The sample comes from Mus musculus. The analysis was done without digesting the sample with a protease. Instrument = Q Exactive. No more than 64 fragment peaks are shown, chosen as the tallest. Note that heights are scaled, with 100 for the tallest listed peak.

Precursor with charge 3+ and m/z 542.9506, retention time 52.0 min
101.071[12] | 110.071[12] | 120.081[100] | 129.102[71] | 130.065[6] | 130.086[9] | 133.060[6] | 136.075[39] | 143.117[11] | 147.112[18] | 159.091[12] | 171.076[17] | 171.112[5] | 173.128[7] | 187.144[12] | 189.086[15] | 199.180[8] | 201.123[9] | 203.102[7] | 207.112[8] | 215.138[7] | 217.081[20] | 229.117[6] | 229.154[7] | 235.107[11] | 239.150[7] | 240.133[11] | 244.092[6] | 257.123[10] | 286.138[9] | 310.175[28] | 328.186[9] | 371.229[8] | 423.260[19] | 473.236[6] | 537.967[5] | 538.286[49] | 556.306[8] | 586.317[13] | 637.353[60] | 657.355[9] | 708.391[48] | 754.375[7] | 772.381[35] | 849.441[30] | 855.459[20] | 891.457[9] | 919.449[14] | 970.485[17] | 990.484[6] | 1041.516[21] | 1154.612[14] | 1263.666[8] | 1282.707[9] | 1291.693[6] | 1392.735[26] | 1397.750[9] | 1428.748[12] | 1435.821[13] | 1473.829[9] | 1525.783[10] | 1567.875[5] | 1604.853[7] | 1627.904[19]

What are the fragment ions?
120.081  imm. F
129.102  y1-H2O
637.353  y5
538.286  y4
708.391  y6
136.075  imm. Y
772.381  b7
310.175  y2
1392.735  y12-H2O
1041.516  y9
217.081  b2
855.459  y7
423.260  y3
147.112  y1
970.485  y8
189.086  a2
919.449  b8
1154.612  y10
586.317  b5
101.071  imm. Q
143.117  int AV-CO
1525.783  y13
891.457  a8
1282.707  y11
286.138  int AVD
130.086  y1-NH3
657.355  b6
201.123  int DL-CO
328.186  int VDL
754.375  b7-H2O
473.236  b4
244.092  int DQ
990.484  b9
229.117  int DL
171.112  int AV

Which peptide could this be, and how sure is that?
TDQKIADFAVDLYK (very strong, 99%)

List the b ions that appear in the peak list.
b2, b4, b5, b6, b7, b8 and b9.

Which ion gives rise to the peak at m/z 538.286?
At m/z 538.286: y4, corresponding to the last 4 residues (DLYK), charge 1+.

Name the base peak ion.
m/z 120.081, ion imm. F, the immonium ion of phenylalanine.